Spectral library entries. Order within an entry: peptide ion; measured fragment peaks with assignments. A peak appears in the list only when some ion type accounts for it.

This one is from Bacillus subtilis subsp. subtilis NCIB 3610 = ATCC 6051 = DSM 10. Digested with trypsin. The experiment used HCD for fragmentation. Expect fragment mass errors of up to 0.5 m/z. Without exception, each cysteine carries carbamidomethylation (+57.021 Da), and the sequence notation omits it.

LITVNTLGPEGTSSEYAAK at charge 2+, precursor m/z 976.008
[227.20,100] b2,
[310.18,99] b3-H2O,
[1196.57,87] y12,
[328.22,80] b3,
[1139.47,54] y11,
[452.28,40] y4,
[409.23,27] b4-H2O,
[218.20,24] y2,
[289.25,21] y3,
[755.25,21] y7,
[581.17,20] y5,
[668.35,19] y6
Confidence: confident

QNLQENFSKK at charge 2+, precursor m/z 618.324
[610.09,100] prec-NH3++,
[339.20,20] b3-NH3,
[226.06,17] b2-NH3,
[243.08,16] b2,
[362.07,14] y3,
[225.06,13] b2-H2O,
[752.30,12] y6,
[356.08,11] b3,
[275.22,11] y2,
[623.29,9] y5,
[258.20,8] y2-NH3,
[863.33,8] y7-NH3,
[735.32,7] y6-NH3,
[467.15,6] b4-NH3,
[880.29,5] y7,
[338.14,5] b3-H2O,
[509.14,4] y4,
[993.39,4] y8,
[1072.35,4] b9-NH3,
[857.26,4] b7-NH3,
[606.20,4] y5-NH3,
[944.43,4] b8-NH3,
[215.02,4] a2
Confidence: confident

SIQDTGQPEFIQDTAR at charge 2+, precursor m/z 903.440
[1076.47,100] y9,
[427.06,75] b4-NH3,
[347.19,38] y3,
[545.15,27] b5,
[246.16,23] y2,
[201.00,14] b2
Confidence: confident